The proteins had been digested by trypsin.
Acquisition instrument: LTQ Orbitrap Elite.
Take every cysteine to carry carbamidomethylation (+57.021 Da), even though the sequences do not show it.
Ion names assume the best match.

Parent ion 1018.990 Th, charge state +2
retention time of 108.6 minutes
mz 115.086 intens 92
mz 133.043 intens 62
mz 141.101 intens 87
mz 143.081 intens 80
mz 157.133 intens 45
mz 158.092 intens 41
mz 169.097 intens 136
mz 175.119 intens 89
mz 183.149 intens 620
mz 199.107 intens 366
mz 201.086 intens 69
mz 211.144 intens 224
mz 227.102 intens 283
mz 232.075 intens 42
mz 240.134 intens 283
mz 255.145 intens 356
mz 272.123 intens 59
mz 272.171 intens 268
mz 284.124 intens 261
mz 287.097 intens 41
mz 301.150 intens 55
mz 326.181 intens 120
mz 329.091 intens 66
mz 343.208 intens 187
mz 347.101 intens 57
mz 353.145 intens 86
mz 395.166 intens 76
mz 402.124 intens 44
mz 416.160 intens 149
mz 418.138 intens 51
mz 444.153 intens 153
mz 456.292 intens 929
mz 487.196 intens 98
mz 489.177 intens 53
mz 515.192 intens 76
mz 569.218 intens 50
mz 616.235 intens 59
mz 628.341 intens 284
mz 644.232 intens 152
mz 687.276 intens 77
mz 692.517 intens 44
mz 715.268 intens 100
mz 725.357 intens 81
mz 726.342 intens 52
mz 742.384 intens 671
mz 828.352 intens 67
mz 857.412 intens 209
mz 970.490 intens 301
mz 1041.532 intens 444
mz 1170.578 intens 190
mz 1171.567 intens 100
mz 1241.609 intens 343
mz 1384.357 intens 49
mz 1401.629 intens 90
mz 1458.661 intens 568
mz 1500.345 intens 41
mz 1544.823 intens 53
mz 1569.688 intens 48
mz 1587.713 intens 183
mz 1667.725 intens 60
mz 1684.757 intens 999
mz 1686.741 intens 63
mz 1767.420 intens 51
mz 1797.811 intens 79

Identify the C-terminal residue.
That is arginine (R).

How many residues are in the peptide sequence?
The peptide is 20 residues long.

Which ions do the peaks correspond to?
- y_1, 175.119
- y_2, 272.171
- y_3, 343.208
- y_4, 456.292
- y_6, 628.341
- y_7, 742.384
- y_8, 857.412
- y_9, 970.490
- y_10, 1041.532
- y_11, 1170.578
- y_12, 1241.609
- y_13, 1401.629
- y_14, 1458.661
- y_15, 1587.713
- y_16, 1684.757
- b_2, 143.081
- b_3, 240.134
- y_1-NH3, 158.092
- y_2-NH3, 255.145
- y_3-NH3, 326.181
- y_7-NH3, 725.357
- y_15-H2O, 1569.688
- y_16-NH3, 1667.725
- a_2, 115.086
- AP-CO internal, 141.101
- AP internal, 169.097
- PL-CO internal, 183.149
- PE-CO internal, 199.107
- AE internal, 201.086
- PL internal, 211.144
- PE internal, 227.102
- CA internal, 232.075
- AEA internal, 272.123
- PEG internal, 284.124
- DNG internal, 287.097
- EGC-H2O internal, 329.091
- EGC internal, 347.101
- DNGD internal, 402.124
- EGCA internal, 418.138
- PEGC internal, 444.153
- PEGCA internal, 515.192
- PEGCAE internal, 644.232
- Imm-C(cam), 133.043

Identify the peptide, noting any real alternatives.
AAPLPEGCAEAIDNGDIAPR - 0.99

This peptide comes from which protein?
Elongation factor 2 (MGAL_10B026869, A0A8B6EYD8), residues 590 to 609.